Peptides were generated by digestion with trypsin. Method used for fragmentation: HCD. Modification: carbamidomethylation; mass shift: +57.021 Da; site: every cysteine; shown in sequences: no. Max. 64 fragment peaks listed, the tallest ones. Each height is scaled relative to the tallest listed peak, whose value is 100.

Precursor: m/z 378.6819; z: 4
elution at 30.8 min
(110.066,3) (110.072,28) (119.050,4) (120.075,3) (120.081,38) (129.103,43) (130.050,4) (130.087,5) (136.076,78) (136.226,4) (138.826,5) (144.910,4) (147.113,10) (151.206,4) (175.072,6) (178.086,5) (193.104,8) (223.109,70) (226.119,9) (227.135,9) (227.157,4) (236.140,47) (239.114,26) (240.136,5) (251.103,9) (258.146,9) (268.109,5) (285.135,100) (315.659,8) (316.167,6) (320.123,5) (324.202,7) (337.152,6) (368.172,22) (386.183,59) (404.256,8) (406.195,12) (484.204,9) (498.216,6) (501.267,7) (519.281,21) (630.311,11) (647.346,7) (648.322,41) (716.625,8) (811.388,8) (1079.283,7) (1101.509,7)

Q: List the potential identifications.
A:
1. FHTLDSYEDKQ(+0.98)K	99%

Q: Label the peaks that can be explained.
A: b2 at 285.135 | imm(Y) at 136.076 | internal SY-CO at 223.109 | b3 at 386.183 | y1-H2O at 129.103 | y5 at 648.322 | imm(F) at 120.081 | imm(H) at 110.072 | internal HT at 239.114 | b3-H2O at 368.172 | y4 at 519.281 | y6++ at 406.195 | y5-H2O at 630.311 | y1 at 147.113 | y2-H2O at 258.146 | internal SY at 251.103 | y3 at 404.256 | y6 at 811.388 | y5-H2O++ at 315.659 | y4-H2O at 501.267 | y8-H2O++ at 498.216 | y1-NH3 at 130.087